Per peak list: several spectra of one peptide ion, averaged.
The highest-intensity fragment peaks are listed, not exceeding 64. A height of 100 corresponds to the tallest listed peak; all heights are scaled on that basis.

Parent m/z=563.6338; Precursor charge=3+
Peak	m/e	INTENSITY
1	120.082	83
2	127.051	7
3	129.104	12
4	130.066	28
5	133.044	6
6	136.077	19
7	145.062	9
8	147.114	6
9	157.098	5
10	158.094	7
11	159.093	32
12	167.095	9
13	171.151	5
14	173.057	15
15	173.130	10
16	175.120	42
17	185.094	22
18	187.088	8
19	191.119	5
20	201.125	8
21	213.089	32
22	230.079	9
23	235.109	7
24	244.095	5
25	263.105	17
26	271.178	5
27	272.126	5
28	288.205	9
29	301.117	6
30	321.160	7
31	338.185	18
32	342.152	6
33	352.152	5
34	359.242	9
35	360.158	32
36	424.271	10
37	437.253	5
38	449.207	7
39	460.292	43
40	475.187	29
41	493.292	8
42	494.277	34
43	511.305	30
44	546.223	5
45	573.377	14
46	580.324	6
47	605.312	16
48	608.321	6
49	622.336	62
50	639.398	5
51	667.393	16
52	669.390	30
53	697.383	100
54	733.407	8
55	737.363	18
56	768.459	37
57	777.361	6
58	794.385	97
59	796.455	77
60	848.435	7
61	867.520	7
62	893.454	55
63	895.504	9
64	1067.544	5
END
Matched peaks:
- b5+, 697.383
- y7+, 794.385
- b6+, 796.455
- y5+, 622.336
- y8+, 893.454
- y1+, 175.120
- a6+, 768.459
- y4+, 494.277
- immonium W, 159.093
- b4+, 511.305
- a5+, 669.390
- immonium Y, 136.077
- y6+, 737.363
- y2+, 338.185
- y5-NH3+, 605.312
- internal GD, 173.057
- internal VG-CO, 129.104
- b3+, 424.271
- internal LS-CO, 173.130
- internal GD-CO, 145.062
- b4-H2O+, 493.292
- internal LS, 201.125
- y2-NH3+, 321.160
- y1-NH3+, 158.094
- internal GDQ, 301.117
- y7-NH3+, 777.361
- y3+, 437.253
- internal DQ, 244.095
- internal VG, 157.098
- internal VGD, 272.126
Match: [+57.0215]-RPLSWVVGDQGVYR
How sure: secure
Chemical formula: C76H117N23O21
Theoretical neutral mass: 1687.8794 Da
Share of listed intensity explained: 62%
Bonds covered: 11 of 13
Taxon: Escherichia coli

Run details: The sample under study is from Escherichia coli. The data were collected using HCD fragmentation.